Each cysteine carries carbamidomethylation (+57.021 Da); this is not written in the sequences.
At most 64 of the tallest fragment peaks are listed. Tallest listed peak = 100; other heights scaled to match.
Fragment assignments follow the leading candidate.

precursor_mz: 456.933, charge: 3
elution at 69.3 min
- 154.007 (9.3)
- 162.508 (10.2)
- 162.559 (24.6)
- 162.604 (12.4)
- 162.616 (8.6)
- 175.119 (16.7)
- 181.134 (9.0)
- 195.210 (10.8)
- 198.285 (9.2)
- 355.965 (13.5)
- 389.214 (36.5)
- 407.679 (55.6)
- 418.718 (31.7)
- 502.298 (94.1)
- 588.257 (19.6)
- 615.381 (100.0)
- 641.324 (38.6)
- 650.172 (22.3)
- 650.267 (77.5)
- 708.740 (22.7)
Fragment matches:
m/z 175.12: y1+
m/z 389.21: y3+
m/z 502.30: y4+
m/z 615.38: y5+
m/z 641.32: b6+
Best hit: DKTPAQLLIVDR [strong, 90%]
Modified residues: none; Calculated monoisotopic mass: 1367.7773 Da; Matched intensity: 46%; Backbone bonds with an ion: 5 of 11; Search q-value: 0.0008

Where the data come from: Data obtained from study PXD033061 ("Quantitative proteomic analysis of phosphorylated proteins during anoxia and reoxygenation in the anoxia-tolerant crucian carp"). The sample under study is from Carassius carassius. Sample conditions: material: brain; extract: phosphopeptides (TiO2 enrichment). For digestion, trypsin was used. Spectra from Q Exactive.